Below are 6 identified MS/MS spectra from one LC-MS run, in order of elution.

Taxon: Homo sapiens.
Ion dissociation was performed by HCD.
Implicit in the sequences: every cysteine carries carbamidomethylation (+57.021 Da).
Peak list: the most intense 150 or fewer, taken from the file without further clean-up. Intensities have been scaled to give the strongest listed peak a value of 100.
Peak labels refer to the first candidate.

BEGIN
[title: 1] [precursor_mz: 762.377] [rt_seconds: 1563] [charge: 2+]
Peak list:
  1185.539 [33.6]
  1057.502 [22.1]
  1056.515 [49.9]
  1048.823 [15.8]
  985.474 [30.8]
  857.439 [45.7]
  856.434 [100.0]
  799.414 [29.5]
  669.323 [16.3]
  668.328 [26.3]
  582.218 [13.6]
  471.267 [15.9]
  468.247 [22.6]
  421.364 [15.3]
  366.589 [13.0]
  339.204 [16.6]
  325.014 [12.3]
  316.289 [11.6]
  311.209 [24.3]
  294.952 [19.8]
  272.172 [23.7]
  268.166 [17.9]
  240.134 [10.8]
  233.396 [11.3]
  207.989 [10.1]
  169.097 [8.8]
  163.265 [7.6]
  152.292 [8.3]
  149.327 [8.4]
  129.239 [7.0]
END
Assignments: 272.172 is y(2) | 471.267 is y(4) | 799.414 is y(8) | 856.434 is y(9) | 985.474 is y(10) | 1056.515 is y(11) | 1185.539 is y(12) | 169.097 is b(2) | 240.134 is b(3) | 339.204 is b(4) | 468.247 is b(5) | 668.328 is b(7) | 669.323 is y(14)-H2O²⁺ | 311.209 is a(4) | 268.166 is int. PAV | 857.439 is y(9) isotope
Peptide call: APAVEAEGPGSSQAPR (0.99)
Modifications: none; Observed mass: 1522.739 Da; Residues whose order the peaks leave open: A1-P2, P9-S12, Q13-A14, P15-R16

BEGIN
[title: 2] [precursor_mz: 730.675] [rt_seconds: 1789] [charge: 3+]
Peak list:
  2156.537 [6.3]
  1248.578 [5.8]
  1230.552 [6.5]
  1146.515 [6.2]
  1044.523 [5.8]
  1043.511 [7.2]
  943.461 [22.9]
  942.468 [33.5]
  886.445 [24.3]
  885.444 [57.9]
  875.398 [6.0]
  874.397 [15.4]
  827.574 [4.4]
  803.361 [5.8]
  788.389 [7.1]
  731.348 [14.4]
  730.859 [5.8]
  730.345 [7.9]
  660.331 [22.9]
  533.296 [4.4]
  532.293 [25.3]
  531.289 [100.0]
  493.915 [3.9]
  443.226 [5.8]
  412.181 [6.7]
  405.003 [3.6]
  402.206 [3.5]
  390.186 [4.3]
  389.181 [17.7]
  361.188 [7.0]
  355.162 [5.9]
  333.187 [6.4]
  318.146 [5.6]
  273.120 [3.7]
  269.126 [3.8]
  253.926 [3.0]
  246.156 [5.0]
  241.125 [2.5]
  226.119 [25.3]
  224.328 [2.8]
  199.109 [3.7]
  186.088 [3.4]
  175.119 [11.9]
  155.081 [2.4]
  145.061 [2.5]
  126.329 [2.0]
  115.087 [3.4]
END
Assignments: 175.119 is y(1) | 246.156 is y(2) | 333.187 is y(3) | 531.289 is y(5) | 660.331 is y(6) | 788.389 is y(7) | 885.444 is y(8) | 443.226 is y(8)²⁺ | 942.468 is y(9) | 1043.511 is y(10) | 318.146 is b(3) | 389.181 is b(4) | 803.361 is b(8) | 874.397 is b(9) | 1146.515 is b(12) | 361.188 is a(4) | 730.345 is p³⁺ | 145.061 is int. SG | 155.081 is int. PG | 186.088 is int. GQ | 199.109 is int. PT | 226.119 is int. PQ | 273.120 is int. SGQ | 355.162 is int. PQE | 412.181 is int. GPQE | 390.186 is b(4) isotope | 532.293 is y(5) isotope | 533.296 is y(5) 2nd isotope | 875.398 is b(9) isotope | 886.445 is y(8) isotope | 1044.523 is y(10) isotope
Peptide call: YPGAPSTEASGQTGPQEPTSAR with an M+1 precursor (0.90)
Modifications: none; Observed mass: 2189.003 Da (M+1 peak); Residues whose order the peaks leave open: Y1-G3, P5-E8, S10-Q12, P18-T19

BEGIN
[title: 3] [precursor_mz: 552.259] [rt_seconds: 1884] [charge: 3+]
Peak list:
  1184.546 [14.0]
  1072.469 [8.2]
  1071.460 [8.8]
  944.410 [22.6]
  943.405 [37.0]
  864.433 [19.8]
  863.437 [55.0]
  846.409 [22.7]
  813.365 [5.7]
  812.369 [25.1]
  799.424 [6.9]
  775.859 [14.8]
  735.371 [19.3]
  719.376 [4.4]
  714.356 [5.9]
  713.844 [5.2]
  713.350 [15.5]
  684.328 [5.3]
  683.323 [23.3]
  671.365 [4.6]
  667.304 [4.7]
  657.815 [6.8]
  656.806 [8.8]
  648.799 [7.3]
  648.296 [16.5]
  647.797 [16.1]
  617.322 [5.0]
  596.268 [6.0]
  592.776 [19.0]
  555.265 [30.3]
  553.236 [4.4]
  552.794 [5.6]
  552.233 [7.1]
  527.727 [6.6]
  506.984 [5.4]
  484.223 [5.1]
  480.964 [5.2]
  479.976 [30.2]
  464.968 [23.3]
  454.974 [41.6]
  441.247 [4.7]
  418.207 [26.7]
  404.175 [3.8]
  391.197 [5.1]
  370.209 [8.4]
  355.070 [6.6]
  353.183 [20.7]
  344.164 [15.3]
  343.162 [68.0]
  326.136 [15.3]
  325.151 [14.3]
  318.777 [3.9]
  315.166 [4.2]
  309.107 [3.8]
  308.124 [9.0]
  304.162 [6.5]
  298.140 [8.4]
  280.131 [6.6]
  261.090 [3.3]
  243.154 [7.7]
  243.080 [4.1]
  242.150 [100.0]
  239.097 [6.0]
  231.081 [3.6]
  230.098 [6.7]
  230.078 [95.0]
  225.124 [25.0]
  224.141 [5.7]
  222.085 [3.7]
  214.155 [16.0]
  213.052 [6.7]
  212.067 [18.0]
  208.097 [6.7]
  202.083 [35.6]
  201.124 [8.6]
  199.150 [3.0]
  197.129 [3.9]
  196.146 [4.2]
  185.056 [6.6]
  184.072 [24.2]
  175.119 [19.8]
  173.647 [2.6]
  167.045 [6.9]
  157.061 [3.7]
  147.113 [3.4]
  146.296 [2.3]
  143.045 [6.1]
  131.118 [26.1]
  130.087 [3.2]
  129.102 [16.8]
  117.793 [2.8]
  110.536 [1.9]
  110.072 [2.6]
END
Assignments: 175.119 is y(1) | 304.162 is y(2) | 418.207 is y(3) | 555.265 is y(4) | 683.323 is y(5) | 812.369 is y(6) | 943.405 is y(7) | 1071.460 is y(8) | 1184.546 is y(9) | 592.776 is y(9)²⁺ | 656.806 is y(10)²⁺ | 713.350 is y(11)²⁺ | 230.078 is b(2) | 343.162 is b(3) | 527.727 is y(8)-NH3²⁺ | 647.797 is y(10)-H2O²⁺ | 648.296 is y(10)-NH3²⁺ | 212.067 is b(2)-H2O | 213.052 is b(2)-NH3 | 325.151 is b(3)-H2O | 326.136 is b(3)-NH3 | 667.304 is b(11)-H2O²⁺ | 202.083 is a(2) | 315.166 is a(3) | 214.155 is int. IQ-CO | 242.150 is int. IQ | 243.080 is int. ME-H2O | 261.090 is int. ME | 370.209 is int. QLQ | 110.072 is Imm-H | 231.081 is b(2) isotope | 243.154 is int. IQ isotope | 344.164 is b(3) isotope | 648.799 is y(10)-NH3²⁺ isotope | 684.328 is y(5) isotope | 813.365 is y(6) isotope | 944.410 is y(7) isotope | 1072.469 is y(8) isotope
Peptide call: NDIQLQMEQHNER (0.99)
Modifications: none; Observed mass: 1653.755 Da; Residues whose order the peaks leave open: N1-D2

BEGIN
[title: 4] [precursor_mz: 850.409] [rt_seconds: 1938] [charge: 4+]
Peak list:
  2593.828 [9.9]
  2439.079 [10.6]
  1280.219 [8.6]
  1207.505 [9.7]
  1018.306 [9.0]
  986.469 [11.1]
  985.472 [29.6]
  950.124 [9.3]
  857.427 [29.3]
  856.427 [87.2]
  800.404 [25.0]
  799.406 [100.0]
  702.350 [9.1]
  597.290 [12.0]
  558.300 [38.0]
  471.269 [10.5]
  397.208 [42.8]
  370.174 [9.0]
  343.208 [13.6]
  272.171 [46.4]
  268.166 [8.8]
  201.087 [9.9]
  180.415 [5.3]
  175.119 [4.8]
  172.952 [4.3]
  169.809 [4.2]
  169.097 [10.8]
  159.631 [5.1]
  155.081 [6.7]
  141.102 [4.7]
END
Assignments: 175.119 is y(1) | 272.171 is y(2) | 343.208 is y(3) | 471.269 is y(4) | 558.300 is y(5) | 702.350 is y(7) | 799.406 is y(8) | 856.427 is y(9) | 985.472 is y(10) | 370.174 is b(4) | 141.102 is int. AP-CO | 155.081 is int. PG | 169.097 is int. AP | 201.087 is int. EA | 268.166 is int. PAV | 397.208 is int. PAVE | 597.290 is int. PAVEAE | 800.404 is y(8) isotope | 857.427 is y(9) isotope | 986.469 is y(10) isotope
Peptide call: SPGQPEAGPEGAQERPSQAAPAVEAEGPGSSQAPR with an M+1 precursor (0.90)
Modifications: none; Observed mass: 3397.607 Da (M+1 peak); Residues whose order the peaks leave open: S1-Q4, P5-A25, G29-S30

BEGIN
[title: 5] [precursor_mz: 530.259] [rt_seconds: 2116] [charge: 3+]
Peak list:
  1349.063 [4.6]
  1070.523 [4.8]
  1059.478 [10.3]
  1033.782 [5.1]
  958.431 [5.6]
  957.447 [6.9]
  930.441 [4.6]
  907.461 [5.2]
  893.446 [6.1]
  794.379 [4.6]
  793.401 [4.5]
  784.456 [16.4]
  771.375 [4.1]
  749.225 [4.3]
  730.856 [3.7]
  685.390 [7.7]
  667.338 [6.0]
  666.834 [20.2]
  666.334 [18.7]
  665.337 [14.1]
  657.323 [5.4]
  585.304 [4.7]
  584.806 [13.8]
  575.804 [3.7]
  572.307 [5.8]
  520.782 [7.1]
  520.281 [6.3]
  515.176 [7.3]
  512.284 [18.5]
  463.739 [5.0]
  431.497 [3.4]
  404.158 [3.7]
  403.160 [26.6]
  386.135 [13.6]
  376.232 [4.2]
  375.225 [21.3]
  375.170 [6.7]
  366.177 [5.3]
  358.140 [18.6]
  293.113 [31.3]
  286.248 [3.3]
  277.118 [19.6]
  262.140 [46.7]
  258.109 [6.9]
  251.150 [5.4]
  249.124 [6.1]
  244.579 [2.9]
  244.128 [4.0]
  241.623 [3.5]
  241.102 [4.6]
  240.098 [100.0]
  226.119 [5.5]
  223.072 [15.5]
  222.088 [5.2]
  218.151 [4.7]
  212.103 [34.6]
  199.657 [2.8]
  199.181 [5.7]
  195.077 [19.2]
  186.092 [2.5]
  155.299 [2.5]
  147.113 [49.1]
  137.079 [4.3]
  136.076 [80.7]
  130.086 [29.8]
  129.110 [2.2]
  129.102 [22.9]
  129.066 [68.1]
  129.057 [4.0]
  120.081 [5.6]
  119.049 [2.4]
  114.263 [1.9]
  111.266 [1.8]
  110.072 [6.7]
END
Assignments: 147.113 is y(1) | 262.140 is y(2) | 375.225 is y(3) | 512.284 is y(4) | 463.739 is y(7)²⁺ | 520.281 is y(8)²⁺ | 584.806 is y(9)²⁺ | 666.334 is y(10)²⁺ | 258.109 is b(2) | 129.102 is y(1)-H2O | 130.086 is y(1)-NH3 | 244.128 is y(2)-H2O | 657.323 is y(10)-H2O²⁺ | 240.098 is b(2)-H2O | 403.160 is b(3)-H2O | 930.441 is b(7)-H2O | 1059.478 is b(8)-H2O | 251.150 is int. HI | 293.113 is int. YE | 366.177 is int. HID | 110.072 is Imm-H | 136.076 is Imm-Y | 137.079 is Imm-Y isotope | 241.102 is b(2)-H2O isotope | 376.232 is y(3) isotope | 520.782 is y(8)²⁺ isotope | 585.304 is y(9)²⁺ isotope | 666.834 is y(10)²⁺ isotope | 667.338 is y(10)²⁺ 2nd isotope
Peptide call: EQYELREEHIDK (0.99)
Modifications: none; Observed mass: 1587.755 Da; Residues whose order the peaks leave open: E1-Q2, R6-E8

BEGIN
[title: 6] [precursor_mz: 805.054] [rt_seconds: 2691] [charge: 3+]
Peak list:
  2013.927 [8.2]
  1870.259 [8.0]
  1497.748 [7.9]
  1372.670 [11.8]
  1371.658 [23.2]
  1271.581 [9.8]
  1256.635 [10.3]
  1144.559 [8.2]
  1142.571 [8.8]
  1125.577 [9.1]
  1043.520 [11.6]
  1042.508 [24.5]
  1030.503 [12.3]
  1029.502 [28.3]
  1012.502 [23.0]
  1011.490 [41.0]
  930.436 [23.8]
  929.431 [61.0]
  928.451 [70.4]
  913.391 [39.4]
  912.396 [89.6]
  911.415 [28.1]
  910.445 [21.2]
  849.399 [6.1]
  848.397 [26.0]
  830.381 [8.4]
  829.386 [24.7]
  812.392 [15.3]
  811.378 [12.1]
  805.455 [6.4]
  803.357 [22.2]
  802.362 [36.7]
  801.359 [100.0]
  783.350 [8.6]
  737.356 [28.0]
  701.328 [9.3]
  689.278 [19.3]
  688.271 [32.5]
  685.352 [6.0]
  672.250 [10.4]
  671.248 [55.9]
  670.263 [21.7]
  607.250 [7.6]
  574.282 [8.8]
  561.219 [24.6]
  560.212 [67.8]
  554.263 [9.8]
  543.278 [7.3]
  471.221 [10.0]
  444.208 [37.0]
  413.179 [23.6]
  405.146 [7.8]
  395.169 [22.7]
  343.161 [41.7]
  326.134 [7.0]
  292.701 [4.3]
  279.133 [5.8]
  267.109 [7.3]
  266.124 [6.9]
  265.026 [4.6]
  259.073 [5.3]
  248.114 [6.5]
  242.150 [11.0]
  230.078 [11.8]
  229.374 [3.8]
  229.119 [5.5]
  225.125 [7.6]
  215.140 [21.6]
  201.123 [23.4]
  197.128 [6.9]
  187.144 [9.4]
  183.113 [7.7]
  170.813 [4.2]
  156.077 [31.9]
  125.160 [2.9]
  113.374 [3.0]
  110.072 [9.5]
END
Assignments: 156.077 is y(1) | 413.179 is y(3) | 560.212 is y(4) | 688.271 is y(5) | 801.359 is y(6) | 929.431 is y(7) | 1042.508 is y(8) | 1271.581 is y(10) | 229.119 is b(2) | 554.263 is b(5) | 701.328 is b(6) | 829.386 is b(7) | 928.451 is b(8) | 1029.502 is b(9) | 1142.571 is b(10) | 1256.635 is b(11) | 1371.658 is b(12) | 266.124 is y(2)-H2O | 267.109 is y(2)-NH3 | 395.169 is y(3)-H2O | 670.263 is y(5)-H2O | 671.248 is y(5)-NH3 | 737.356 is y(6)-CH4SO | 783.350 is y(6)-H2O | 912.396 is y(7)-NH3 | 848.397 is y(14)-NH3²⁺ | 811.378 is b(7)-H2O | 910.445 is b(8)-H2O | 911.415 is b(8)-NH3 | 1011.490 is b(9)-H2O | 1125.577 is b(10)-NH3 | 201.123 is a(2) | 187.144 is int. TL-CO | 197.128 is int. TL-H2O | 215.140 is int. TL | 230.078 is int. ND | 242.150 is int. IQ | 343.161 is int. LND | 405.146 is int. QM[+15.9949]E | 444.208 is int. TLND | 471.221 is int. NDIQ | 110.072 is Imm-H | 561.219 is y(4) isotope | 672.250 is y(5)-NH3 isotope | 689.278 is y(5) isotope | 802.362 is y(6) isotope | 913.391 is y(7)-NH3 isotope | 930.436 is y(7) isotope | 1030.503 is b(9) isotope | 1043.520 is y(8) isotope | 1372.670 is b(12) isotope
Peptide call: EVTSHFQVTLNDIQLQM[+15.9949]EQH (0.99)
Modifications: oxidation on M17; Observed mass: 2412.140 Da; Residues whose order the peaks leave open: E1-V2, T3-H5, E18-Q19